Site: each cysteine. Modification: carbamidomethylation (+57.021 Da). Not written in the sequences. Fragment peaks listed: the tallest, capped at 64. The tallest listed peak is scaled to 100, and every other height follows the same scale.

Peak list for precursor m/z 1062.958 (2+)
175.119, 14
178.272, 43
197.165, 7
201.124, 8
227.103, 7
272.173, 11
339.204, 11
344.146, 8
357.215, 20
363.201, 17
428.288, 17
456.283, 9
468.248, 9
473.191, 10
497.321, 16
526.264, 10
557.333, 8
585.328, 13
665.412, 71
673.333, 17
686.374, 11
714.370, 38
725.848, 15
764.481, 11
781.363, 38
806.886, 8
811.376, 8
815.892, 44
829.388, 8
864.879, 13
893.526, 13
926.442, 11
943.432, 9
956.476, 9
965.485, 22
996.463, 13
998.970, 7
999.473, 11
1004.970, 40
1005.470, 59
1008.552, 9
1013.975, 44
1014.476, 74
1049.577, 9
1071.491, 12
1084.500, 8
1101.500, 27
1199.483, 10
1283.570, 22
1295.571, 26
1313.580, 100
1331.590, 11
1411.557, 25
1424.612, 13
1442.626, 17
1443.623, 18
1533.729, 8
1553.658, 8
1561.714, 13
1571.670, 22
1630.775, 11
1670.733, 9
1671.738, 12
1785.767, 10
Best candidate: KLDVEEPDSANSS[+79.9663]FYSTR
Probability: 70%
Other possibilities: KLDVEEPDSANS[+79.9663]SFYSTR, probability 25%
Measured neutral mass: 2123.901 Da
Ions assigned for the leading candidate: 175.119 = y1, 227.103 = internal-EP, 339.204 = b3-H2O, 344.146 = internal-DVE, 357.215 = b3, 363.201 = y3, 428.288 = a4, 456.283 = b4, 473.191 = internal-DVEE, 526.264 = y4, 557.333 = a5, 585.328 = b5, 673.333 = y5, 686.374 = a6, 714.370 = b6, 829.388 = y7-H3PO4, 926.442 = b8, 943.432 = y8-H3PO4, 996.463 = b9-NH3, 1013.975 = precursor-H3PO4^2, 1014.476 = y9-H3PO4, 1101.500 = y10-H3PO4, 1199.483 = y10, 1313.580 = y12-H3PO4, 1411.557 = y12, 1442.626 = y13-H3PO4, 1443.623 = y13-H3PO4 M+1, 1571.670 = y14-H3PO4, 1670.733 = y15-H3PO4, 1671.738 = y15-H3PO4 M+1, 1785.767 = y16-H3PO4

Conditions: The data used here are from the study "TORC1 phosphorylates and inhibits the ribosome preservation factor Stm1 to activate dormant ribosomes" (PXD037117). The study covers Saccharomyces cerevisiae and Homo sapiens. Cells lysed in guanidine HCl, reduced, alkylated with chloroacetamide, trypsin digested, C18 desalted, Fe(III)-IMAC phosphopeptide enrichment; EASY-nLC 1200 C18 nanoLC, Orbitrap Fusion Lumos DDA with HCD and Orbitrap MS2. Recorded on Orbitrap Fusion Lumos.